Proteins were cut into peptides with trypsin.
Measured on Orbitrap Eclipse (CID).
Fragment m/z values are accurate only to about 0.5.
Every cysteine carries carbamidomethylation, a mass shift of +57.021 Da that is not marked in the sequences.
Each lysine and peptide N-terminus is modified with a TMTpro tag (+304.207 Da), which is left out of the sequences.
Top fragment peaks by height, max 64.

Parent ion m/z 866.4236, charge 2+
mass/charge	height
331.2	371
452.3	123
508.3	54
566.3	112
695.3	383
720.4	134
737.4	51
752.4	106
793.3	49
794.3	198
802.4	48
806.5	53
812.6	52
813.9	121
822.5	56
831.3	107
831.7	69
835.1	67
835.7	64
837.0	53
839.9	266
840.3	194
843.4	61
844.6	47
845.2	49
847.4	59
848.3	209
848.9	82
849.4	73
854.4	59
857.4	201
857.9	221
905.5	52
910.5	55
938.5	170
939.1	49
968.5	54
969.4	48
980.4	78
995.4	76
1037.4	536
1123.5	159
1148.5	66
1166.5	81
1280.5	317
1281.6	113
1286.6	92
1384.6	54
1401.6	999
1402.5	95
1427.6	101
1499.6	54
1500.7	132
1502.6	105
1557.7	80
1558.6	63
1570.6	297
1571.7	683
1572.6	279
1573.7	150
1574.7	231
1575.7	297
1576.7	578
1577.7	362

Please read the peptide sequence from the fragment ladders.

The precursor ion (m/z 866.4236, charge 2+) has a neutral mass of 1730.833 Da.

y series (read from the C-terminus; start 19.018, water plus a proton):
y ion 331.2: +312.2 = maybe R + R
y ion 737.4: +406.2 = a gap that this step does not resolve
y ion 794.3: +56.9 = G
y ion 980.4: +186.1 = W
y ion 1037.4: +57.0 = G
y ion 1166.5: +129.1 = E
y ion 1280.5: +114.0 = N
How far from the last y ion to MH+? 451.3 = F with the terminal +304.21

With a proton (1.007) as the starting point, the b ladder from the N-terminus reads:
b1 452.3: +451.3 = F with the terminal +304.21
b2 566.3: +114.0 = N
b3 695.3: +129.0 = E
b4 752.4: +57.1 = G
b5 938.5: +186.1 = W
b6 995.4: +56.9 = G
b7 1123.5: +128.1 = Q
b8 1286.6: +163.1 = Y
b9 1401.6: +115.0 = D
b10 1500.7: +99.1 = V
b11 1557.7: +57.0 = G
Delta mass, final b ion to full peptide (MH+ minus water): 156.1 = R

matched_peptide = FNEGWGQYDVGR; calculated_mass = 1730.834 Da.

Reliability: 99%
What each peak is: 331.2 y3; 452.3 b1; 566.3 b2; 695.3 b3; 720.4 y6-NH3; 737.4 y6; 752.4 b4; 794.3 y7; 857.4 precursor-H2O(2+); 910.5 a5; 938.5 b5; 980.4 y8; 995.4 b6; 1037.4 y9; 1123.5 b7; 1148.5 y10-H2O; 1166.5 y10; 1280.5 y11; 1281.6 y11 13C; 1286.6 b8; 1384.6 b9-NH3; 1401.6 b9; 1402.5 b9 13C; 1500.7 b10; 1557.7 b11; 1558.6 b11 13C